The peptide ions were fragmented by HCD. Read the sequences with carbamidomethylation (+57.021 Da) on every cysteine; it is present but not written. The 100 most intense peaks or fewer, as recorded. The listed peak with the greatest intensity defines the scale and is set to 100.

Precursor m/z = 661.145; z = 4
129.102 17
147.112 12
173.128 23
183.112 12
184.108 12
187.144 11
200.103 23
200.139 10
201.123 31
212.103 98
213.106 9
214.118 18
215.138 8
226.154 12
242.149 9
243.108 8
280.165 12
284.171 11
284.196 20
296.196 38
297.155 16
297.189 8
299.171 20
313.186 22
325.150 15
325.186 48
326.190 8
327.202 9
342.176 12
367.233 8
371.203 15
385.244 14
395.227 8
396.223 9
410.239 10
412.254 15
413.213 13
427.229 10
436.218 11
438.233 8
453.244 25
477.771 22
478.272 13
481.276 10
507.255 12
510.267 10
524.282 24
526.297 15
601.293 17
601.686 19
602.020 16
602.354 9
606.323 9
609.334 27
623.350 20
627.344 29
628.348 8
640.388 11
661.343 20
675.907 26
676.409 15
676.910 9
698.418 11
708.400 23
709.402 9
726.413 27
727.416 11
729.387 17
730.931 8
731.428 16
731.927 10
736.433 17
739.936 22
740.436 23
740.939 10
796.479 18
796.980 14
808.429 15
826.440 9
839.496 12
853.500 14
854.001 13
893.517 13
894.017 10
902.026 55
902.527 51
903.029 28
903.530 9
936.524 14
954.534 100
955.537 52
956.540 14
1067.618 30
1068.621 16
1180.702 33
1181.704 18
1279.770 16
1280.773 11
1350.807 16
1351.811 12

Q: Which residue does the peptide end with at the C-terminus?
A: That is lysine (K).

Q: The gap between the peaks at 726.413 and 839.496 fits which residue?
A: With a residue mass of 113.084, leucine or isoleucine (L/I) matches the gap of 113.083.

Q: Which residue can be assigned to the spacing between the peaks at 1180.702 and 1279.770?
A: The gap is 99.068, which matches valine (V), residue mass 99.068.

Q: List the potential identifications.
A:
#1 VTIAQGGVLPNIQAVLLPKKTESHK, 90%

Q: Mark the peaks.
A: y1-H2O+ = 129.102; y1+ = 147.112; a2+ = 173.128; b2-H2O+ = 183.112; PN-CO internal = 184.108; TI-CO internal = 187.144; AQ internal = 200.103; b2+ = 201.123; PN internal = 212.103; PN internal isotope = 213.106; GGV internal = 214.118; TI internal = 215.138; PK internal = 226.154; IQ internal = 242.149; QGG internal = 243.108; y2+ = 284.171; AVL internal = 284.196; b3-H2O+ = 296.196; QAV internal = 299.171; IAQ internal = 313.186; LPN internal = 325.186; LPN internal isotope = 326.190; GGVL internal = 327.202; QGGV internal = 342.176; b4-H2O+ = 367.233; y3+ = 371.203; b4+ = 385.244; IQAV internal = 412.254; NIQA internal = 427.229; PNIQ internal = 453.244; y8++ = 477.771; y8++ isotope = 478.272; PNIQA internal = 524.282; y5+ = 601.293; y16+++ = 601.686; y16+++ isotope = 602.020; y16+++ 2nd isotope = 602.354; b7-H2O+ = 609.334; PNIQAV internal = 623.350; b7+ = 627.344; b7+ isotope = 628.348; y11++ = 640.388; y12++ = 675.907; y12++ isotope = 676.409; y12++ 2nd isotope = 676.910; a8+ = 698.418; b8-H2O+ = 708.400; b8-H2O+ isotope = 709.402; b8+ = 726.413; b8+ isotope = 727.416; y6+ = 729.387; y13-H2O++ = 730.931; y13-NH3++ = 731.428; y13-NH3++ isotope = 731.927; y13++ = 739.936; y13++ isotope = 740.436; y13++ 2nd isotope = 740.939; y14++ = 796.479; y14++ isotope = 796.980; b9+ = 839.496; y15++ = 853.500; y15++ isotope = 854.001; y16-NH3++ = 893.517; y16-NH3++ isotope = 894.017; y16++ = 902.026; y16++ isotope = 902.527; y16++ 2nd isotope = 903.029; y16++ 3rd isotope = 903.530; y8-H2O+ = 936.524; y8+ = 954.534; y8+ isotope = 955.537; y8+ 2nd isotope = 956.540; y9+ = 1067.618; y9+ isotope = 1068.621; y10+ = 1180.702; y10+ isotope = 1181.704; y11+ = 1279.770; y11+ isotope = 1280.773; y12+ = 1350.807; y12+ isotope = 1351.811

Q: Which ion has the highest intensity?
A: For m/z 954.534, the assignment is y8+: the last 8 residues (PKKTESHK), charge 1+.

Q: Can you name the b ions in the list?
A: b2, b4, b7, b8 and b9.

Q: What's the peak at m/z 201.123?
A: The signal at m/z 201.123 corresponds to b2+, namely the first 2 residues (VT), charge 1+.